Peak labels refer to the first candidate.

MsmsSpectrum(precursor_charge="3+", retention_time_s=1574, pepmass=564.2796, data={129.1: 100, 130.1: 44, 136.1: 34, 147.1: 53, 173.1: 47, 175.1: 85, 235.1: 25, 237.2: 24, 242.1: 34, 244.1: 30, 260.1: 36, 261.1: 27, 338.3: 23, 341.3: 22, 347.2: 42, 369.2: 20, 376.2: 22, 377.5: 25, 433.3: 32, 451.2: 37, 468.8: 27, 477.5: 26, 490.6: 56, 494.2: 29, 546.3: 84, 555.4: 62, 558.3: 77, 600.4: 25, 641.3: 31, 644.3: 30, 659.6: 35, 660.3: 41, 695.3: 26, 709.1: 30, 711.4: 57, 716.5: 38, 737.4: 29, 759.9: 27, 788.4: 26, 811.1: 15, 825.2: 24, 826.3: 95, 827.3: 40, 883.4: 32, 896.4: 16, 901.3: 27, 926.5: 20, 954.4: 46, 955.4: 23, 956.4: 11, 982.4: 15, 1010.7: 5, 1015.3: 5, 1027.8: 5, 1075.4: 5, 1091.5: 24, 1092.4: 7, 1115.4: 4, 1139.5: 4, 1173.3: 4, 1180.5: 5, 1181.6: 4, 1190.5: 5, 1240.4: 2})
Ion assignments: y1 +R (175.1) | y2 +Y (338.3) | y3 +L (451.2) | y5 +ME (711.4) | y6 +D (826.3) | y7 +Q (954.4) | y8 +H (1091.5) | y8++ (546.3) | y9 +V (1190.5) | y10++ +K (660.3) | y11++ +L (716.5) | y12++ +S (759.9) | y13++ +G (788.4) | b2 +DG (173.1) | b3 +S (260.1) | b6 +LKV (600.4) | b7 +H (737.4) | b7++ (369.2) | b8++ +Q (433.3) | b9++ +D (490.6) | b11 +ME (1240.4) | y7-H2O++ (468.8) | precursor-H2O+++ (558.3) | immonium Y (136.1) | y6 isotope (827.3) | y7 isotope (955.4) | y8 isotope (1092.4)
Suggested sequence: DGSLKVHQDMELYR
ID confidence: confident
Calculated monoisotopic mass: 1689.8145 Da | Neutral mass: 1689.817 Da | Residues whose order the peaks leave open: M10-E11

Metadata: Digestion enzyme: trypsin. These are HCD spectra acquired on Orbitrap Fusion. Fragment tolerance: 0.5 m/z.